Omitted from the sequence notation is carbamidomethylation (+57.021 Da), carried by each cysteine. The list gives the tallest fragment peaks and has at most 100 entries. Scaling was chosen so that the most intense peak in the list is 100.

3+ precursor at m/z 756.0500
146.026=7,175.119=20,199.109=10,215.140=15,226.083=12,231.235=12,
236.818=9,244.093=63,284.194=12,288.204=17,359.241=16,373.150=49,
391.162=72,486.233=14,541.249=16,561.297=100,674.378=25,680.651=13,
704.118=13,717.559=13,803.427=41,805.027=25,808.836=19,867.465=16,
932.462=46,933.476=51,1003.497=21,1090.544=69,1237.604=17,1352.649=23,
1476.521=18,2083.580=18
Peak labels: 175.119 (y1 +R), 288.204 (y2 +I), 359.241 (y3 +A), 561.297 (y5 +SD), 674.378 (y6 +I), 803.427 (y7 +E), 932.462 (y8 +E), 1003.497 (y9 +A), 1090.544 (y10 +S), 1237.604 (y11 +F), 244.093 (b2 +EN), 391.162 (b3 +F), 226.083 (b2-H2O), 373.150 (b3-H2O), 486.233 (b4-H2O), 199.109 (PT internal), 215.140 (TI internal)
Hits:
1. ENFIPTIVNFSAEEISDAIR at M+1 (60%)
2. ENFIPTIVN[+0.9840]FSAEEISDAIR (25%)
From protein: Cytoplasmic dynein 1 heavy chain 1 (DYNC1H1, Q14204)
Protein positions: 3345-3364
Neutral mass: 2265.128 Da (M+1 peak)

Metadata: The sample comes from Homo sapiens. HEK293T cells expressing GAG-bait fusions plus VSV-G and tagged VSV-G; released virus-like particles purified by single-step antibody capture; proteins digested and analysed by LC-MS/MS on a Q Exactive. Sample details: strain: HEK293T; material: virus-like particles; genotype: GAG-NEMO (IKBKG) bait. Proteins were subjected to digestion with trypsin. Tandem mass spectra were obtained by HCD.